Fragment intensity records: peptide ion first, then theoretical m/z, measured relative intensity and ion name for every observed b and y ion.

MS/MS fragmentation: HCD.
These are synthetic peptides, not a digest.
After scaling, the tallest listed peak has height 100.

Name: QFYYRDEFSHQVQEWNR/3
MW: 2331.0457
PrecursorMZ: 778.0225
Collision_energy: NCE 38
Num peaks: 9
175.119 88 y1
289.162 13 y2
475.241 37 y3
604.284 23 y4
687.299 17 b10++
732.342 58 y5
831.411 100 y6
959.469 58 y7
1236.532 16 b9

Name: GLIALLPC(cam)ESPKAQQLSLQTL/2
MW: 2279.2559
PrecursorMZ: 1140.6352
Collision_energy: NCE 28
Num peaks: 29
132.102 4 y1
171.113 3 b2
233.150 3 y2
284.197 30 b3
355.234 93 b4
361.208 6 y3
468.318 100 b5
474.292 1 y4
561.324 1 y5
581.402 20 b6
674.408 1 y6
678.455 1 b7
850.438 5 y15++
903.993 1 b17++
906.980 1 y16++
967.528 1 b9
1054.560 1 b10
1313.742 4 y12
1350.745 1 b13
1442.785 2 y13
1478.804 2 b14
1602.816 2 y14
1606.862 1 b15
1699.868 33 y15
1719.946 1 b16
1806.978 1 b17
1812.952 3 y16
1920.062 1 b18
1926.036 1 y17

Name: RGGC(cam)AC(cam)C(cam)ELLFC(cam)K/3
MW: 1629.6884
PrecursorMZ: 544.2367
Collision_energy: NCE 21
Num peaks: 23
147.113 28 y1
251.613 19 b5++
284.152 11 y4++
307.143 46 y2
331.629 28 b6++
411.644 26 b7++
431.182 15 b4
454.212 100 y3
476.165 49 b8++
485.230 24 y7++
502.219 74 b5
532.707 74 b9++
565.246 20 y8++
567.296 97 y4
589.249 21 b10++
662.250 33 b6
680.380 72 y5
809.423 46 y6
822.280 17 b7
951.323 42 b8
969.453 51 y7
1064.407 33 b9
1177.491 12 b10

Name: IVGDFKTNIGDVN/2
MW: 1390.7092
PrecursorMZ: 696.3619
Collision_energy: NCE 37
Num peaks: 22
133.061 100 y1
213.160 62 b2
232.129 30 y2
270.181 7 b3
347.156 1 y3
385.208 15 b4
404.178 3 y4
517.262 3 y5
532.277 7 b5
630.335 4 b12++
631.305 3 y6
660.372 7 b6
732.352 4 y7
761.419 9 b7
860.447 4 y8
875.462 20 b8
988.546 8 b9
1007.516 5 y9
1045.568 2 b10
1160.595 17 b11
1179.564 7 y11
1278.632 2 y12

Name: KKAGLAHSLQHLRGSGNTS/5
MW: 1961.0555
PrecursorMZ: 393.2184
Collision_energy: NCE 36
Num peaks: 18
106.050 70 y1
129.102 100 b2++
207.098 10 y2
257.197 9 b2
285.192 2 b6++
328.234 2 b3
353.722 8 b7++
397.238 15 b8++
453.780 8 b9++
498.340 3 b5
517.809 5 b10++
528.974 6 b15+++
547.981 17 b16+++
569.377 5 b6
585.305 14 y11++
585.996 5 b17+++
586.338 11 b11++
821.468 4 b16++